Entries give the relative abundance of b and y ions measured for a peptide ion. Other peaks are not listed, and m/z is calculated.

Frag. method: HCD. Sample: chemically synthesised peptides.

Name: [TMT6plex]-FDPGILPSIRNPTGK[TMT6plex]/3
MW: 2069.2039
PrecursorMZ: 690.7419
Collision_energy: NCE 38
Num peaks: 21
316.202 4 y4 2+
376.276 4 y1
377.239 14 b1
433.297 7 y2
451.274 1 y6 2+
492.266 100 b2
507.816 3 y7 2+
534.345 4 y3
599.859 10 y9 2+
631.398 21 y4
646.340 7 b4
656.401 7 y10 2+
663.393 10 b10 2+
720.414 5 b11 2+
741.454 3 y12 2+
745.441 8 y5
759.424 11 b5
789.980 88 y13 2+
847.494 4 y14 2+
872.508 10 b6
1198.711 4 y9

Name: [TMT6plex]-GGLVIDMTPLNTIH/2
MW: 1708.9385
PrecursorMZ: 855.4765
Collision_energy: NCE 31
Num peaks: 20
156.077 100 y1
269.161 18 y2
287.192 2 b1
344.213 2 b2
370.208 8 y3
457.297 8 b3
484.251 6 y4
556.366 12 b4
669.450 8 b5
694.388 6 y6
712.384 4 y13 2+
784.477 17 b6
915.517 8 b7
926.476 1 y8
1016.565 24 b8
1226.702 3 b10
1340.745 2 b11
1423.761 1 y13
1441.792 2 b12
1554.876 1 b13

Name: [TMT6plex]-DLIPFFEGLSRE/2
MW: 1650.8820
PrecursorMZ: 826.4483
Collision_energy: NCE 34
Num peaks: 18
304.162 1 y2
345.197 100 b1
391.194 2 y3
458.281 36 b2
561.299 20 y5
571.365 36 b3
690.342 2 y6
752.922 4 b11 2+
815.486 7 b5
837.410 4 y7
962.555 3 b6
984.479 1 y8
1081.531 34 y9
1091.597 2 b7
1148.619 4 b8
1194.615 6 y10
1261.703 1 b9
1307.699 45 y11

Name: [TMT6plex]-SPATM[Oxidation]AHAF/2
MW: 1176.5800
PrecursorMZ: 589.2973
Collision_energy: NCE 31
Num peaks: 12
237.123 4 y2
317.202 11 b1
374.182 21 y3
445.219 4 y4
471.239 100 b7 2+
485.292 5 b3
506.758 50 b8 2+
586.340 10 b4
733.375 27 b5
804.412 74 b6
861.392 8 y8
941.471 3 b7

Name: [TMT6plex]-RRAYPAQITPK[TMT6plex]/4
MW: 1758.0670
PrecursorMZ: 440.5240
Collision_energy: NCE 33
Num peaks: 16
237.168 20 y2 2+
287.692 2 y3 2+
315.526 5 b6 3+
358.212 33 b7 3+
376.276 20 y1
386.271 1 b1
388.740 2 b4 2+
395.907 2 b8 3+
429.589 1 b9 3+
472.785 20 b6 2+
473.328 89 y2
536.814 100 b7 2+
574.376 6 y3
593.356 17 b8 2+
643.880 2 b9 2+
687.460 2 y4

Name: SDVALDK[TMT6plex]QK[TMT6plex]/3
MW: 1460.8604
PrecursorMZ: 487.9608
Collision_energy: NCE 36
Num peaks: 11
203.066 23 b2
302.135 30 b3
373.172 8 b4
376.276 28 y1
431.300 60 y3 2+
488.813 88 y4 2+
504.334 18 y2
545.355 83 y5 2+
580.874 100 y6 2+
630.408 20 y7 2+
687.922 2 y8 2+

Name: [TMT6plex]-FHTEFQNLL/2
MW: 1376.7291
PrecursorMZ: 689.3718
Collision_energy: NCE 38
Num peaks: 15
132.102 2 y1
245.186 7 y2
372.698 100 b4 2+
377.239 21 b1
446.232 53 b5 2+
501.256 14 y8 2+
510.261 63 b6 2+
514.298 41 b2
567.282 26 b7 2+
615.345 17 b3
623.825 4 b8 2+
744.388 46 b4
891.456 24 b5
1019.515 8 b6
1133.558 5 b7

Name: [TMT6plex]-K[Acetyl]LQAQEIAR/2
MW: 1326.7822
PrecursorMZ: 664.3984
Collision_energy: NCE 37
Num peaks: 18
175.119 100 y1
246.156 15 y2
356.731 13 b4 2+
359.240 37 y3
400.276 90 b1
420.761 3 b5 2+
485.282 6 b6 2+
488.283 4 y4
513.360 31 b2
616.341 6 y5
641.418 41 b3
687.378 17 y6
712.456 21 b4
815.437 13 y7
840.514 13 b5
928.521 21 y8
969.557 17 b6
1082.641 6 b7